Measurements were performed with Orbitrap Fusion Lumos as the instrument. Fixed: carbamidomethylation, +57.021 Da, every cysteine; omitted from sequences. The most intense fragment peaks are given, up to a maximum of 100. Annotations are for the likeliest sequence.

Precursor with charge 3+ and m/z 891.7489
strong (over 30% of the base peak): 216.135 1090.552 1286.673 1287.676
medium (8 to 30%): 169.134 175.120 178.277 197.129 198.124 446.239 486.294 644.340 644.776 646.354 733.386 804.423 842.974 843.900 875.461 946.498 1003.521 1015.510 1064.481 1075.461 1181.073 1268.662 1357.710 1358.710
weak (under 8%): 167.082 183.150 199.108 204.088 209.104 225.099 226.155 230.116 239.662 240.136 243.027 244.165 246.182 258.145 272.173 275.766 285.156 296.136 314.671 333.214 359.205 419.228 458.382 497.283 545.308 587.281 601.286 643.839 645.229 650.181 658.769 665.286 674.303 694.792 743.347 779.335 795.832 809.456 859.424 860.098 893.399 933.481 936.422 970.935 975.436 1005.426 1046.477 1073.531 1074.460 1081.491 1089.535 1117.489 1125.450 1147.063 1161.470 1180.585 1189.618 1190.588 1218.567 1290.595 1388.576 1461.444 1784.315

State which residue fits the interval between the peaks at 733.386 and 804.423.
The step is 71.037; alanine (A) has residue mass 71.037 and matches it.

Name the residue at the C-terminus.
R, arginine.

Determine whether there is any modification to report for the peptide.
The answer is yes: phosphorylation on S3.

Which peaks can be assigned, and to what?
175.120 -> y1, 359.205 -> y3, 446.239 -> y4, 545.308 -> y5, 646.354 -> y6, 733.386 -> y7, 804.423 -> y8, 875.461 -> y9, 946.498 -> y10, 1003.521 -> y11, 1090.552 -> y12, 1189.618 -> y13, 1286.673 -> y14, 643.839 -> y14++, 1357.710 -> y15, 933.481 -> y20++, 216.135 -> b2, 645.229 -> b5, 658.769 -> b11++, 970.935 -> b19++, 1073.531 -> y12-NH3, 1268.662 -> y14-H2O, 198.124 -> b2-H2O, 199.108 -> b2-NH3, 285.156 -> b3-H3PO4, 1081.491 -> b10-H3PO4, 1161.470 -> b10-H2O, 1218.567 -> b11-H3PO4, 169.134 -> internal PV-CO, 197.129 -> internal PV, 209.104 -> internal HA, 225.099 -> internal SH, 230.116 -> internal AAS, 296.136 -> internal SHA, 1287.676 -> y14 iso1, 1358.710 -> y15 iso1

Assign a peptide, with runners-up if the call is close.
SKS[Phospho]FDYGNLSHAPVSGAAASTVSPSR
Chance of being right: 0.90
Other contenders: S[Phospho]KSFDYGNLSHAPVSGAAASTVSPSR 0.05
These differ only in where the modification sits.

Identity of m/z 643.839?
Assignment for m/z 643.839: y14++, i.e. the last 14 residues (PVSGAAASTVSPSR), charge 2+.

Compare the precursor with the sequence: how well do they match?
The calculated value is m/z 891.7483, and the resulting error is +0.6 ppm.